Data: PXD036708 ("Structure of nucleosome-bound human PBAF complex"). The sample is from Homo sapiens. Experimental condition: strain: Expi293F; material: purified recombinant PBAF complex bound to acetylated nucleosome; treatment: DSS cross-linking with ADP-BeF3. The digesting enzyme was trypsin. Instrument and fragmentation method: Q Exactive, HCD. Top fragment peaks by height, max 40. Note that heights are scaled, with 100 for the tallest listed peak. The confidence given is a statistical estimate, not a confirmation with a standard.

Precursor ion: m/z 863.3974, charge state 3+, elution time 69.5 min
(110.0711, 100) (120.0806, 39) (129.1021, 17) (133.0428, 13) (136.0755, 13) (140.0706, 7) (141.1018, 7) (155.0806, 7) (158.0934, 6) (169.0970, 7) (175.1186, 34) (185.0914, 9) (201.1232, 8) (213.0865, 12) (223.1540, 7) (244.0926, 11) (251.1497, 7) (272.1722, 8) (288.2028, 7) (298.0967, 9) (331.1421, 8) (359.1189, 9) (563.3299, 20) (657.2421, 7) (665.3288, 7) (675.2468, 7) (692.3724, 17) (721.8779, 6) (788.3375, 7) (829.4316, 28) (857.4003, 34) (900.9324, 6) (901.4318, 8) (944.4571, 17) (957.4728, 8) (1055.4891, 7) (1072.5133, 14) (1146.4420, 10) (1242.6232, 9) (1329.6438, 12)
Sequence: ETFC[Carbamidomethyl]HLDQDISGLQDHEFQIR
Estimated probability: 0.99
Lower-ranked matches: none
Chemical formula: C111H166N32O38S
Monoisotopic mass: 2587.1762 Da
Precursor mass error: -2.2 ppm
Matched intensity: 85%
Cleavages seen: 12 of 20
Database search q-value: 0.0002
Source protein: Actin-related protein 8 (ACTR8, Q9H981)
Organism: Homo sapiens
Order taken from the database: E1-H5, D7-D9, G12-L13, F18-Q19
Fragment matches: [(110.07, "H immonium"), (120.08, "F immonium"), (133.04, "C(cam) immonium"), (158.09, "y1-NH3+"), (175.12, "y1+"), (201.12, "int(IS)"), (213.09, "b2-H2O+"), (223.15, "int(HL-CO)"), (244.09, "int(DQ)"), (251.15, "int(HL)"), (288.20, "y2+"), (298.10, "int(C[Carbamidomethyl]H)"), (359.12, "int(DQD)"), (563.33, "y4+"), (657.24, "b5-H2O+"), (665.33, "y11++"), (675.25, "b5+"), (692.37, "y5+"), (721.88, "y12++"), (788.34, "b6+"), (829.43, "y6+"), (857.40, "precursor-H2O+++"), (900.93, "y15++"), (901.43, "y15++ iso1"), (944.46, "y7+"), (957.47, "y16++"), (1055.49, "y8-NH3+"), (1072.51, "y8+"), (1146.44, "b9+"), (1242.62, "y10+"), (1329.64, "y11+")]